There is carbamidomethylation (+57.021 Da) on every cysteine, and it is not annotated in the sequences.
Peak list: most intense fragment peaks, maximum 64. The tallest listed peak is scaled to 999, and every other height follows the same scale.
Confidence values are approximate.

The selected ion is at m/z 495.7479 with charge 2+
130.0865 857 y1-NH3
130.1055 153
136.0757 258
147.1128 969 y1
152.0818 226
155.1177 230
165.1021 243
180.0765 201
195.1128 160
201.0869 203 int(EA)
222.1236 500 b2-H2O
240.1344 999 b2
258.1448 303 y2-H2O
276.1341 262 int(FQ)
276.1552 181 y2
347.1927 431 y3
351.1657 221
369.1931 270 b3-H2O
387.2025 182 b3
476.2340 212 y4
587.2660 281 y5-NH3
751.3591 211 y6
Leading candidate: (pyro)-QKFQEAEK - 99%
PTMs: cyclisation to pyroglutamate on the N-terminus | Theoretical neutral mass: 989.4818 Da | Matched intensity: 78% | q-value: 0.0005 | Measured neutral mass: 989.481 Da

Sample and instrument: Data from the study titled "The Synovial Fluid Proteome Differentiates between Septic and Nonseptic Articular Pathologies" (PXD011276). Organism of origin: Equus caballus. The study profiles the equine synovial fluid proteome to find protein markers that separate septic from non-septic joint disease, and osteoarthritis from osteochondrosis. Synovial fluid from clinically diagnosed horses and from healthy abattoir joints was compared by label-free quantitative proteomics. The runs here cover the healthy, osteoarthritis and osteochondrosis groups. Digest: trypsin. Recorded on Q Exactive.